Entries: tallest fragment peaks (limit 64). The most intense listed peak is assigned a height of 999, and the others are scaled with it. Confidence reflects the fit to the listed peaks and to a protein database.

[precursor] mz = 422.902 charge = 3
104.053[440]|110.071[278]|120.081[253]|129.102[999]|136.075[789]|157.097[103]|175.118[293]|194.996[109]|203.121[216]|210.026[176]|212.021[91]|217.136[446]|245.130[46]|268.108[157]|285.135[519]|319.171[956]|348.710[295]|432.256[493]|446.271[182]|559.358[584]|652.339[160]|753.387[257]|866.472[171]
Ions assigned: y1 +R (175.118) | y3 +GS (319.171) | y4 +L (432.256) | y6 +GY (652.339) | y7 +T (753.387) | y8 +L (866.472) | b2 +GV (157.097) | a2 (129.102) | internal-MI-CO (217.136) | internal-MI (245.130) | immonium M (104.053) | immonium Y (136.075)
Call: GVMILTGYLGSR (confident, 99%)
Modifications: none
Elemental formula: C56H95N15O16S
Intensity explained: 64%
Cleavages seen: 7 of 11
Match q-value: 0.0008
Protein's organism: Pseudomonas putida
Precursor neutral mass: 1265.684 Da
Order taken from the database: G1-V2, M3-I4, G7-Y8, G10-S11

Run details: Sample source (organism): Pseudomonas putida KT2440. Recorded for this sample: strain: PaW85 (KT2440 isogenic); material: whole cells; genotype: wild type; medium: M9 glucose + casamino acids; time: mid-log phase. The digesting enzyme was trypsin. Run on LTQ Orbitrap XL.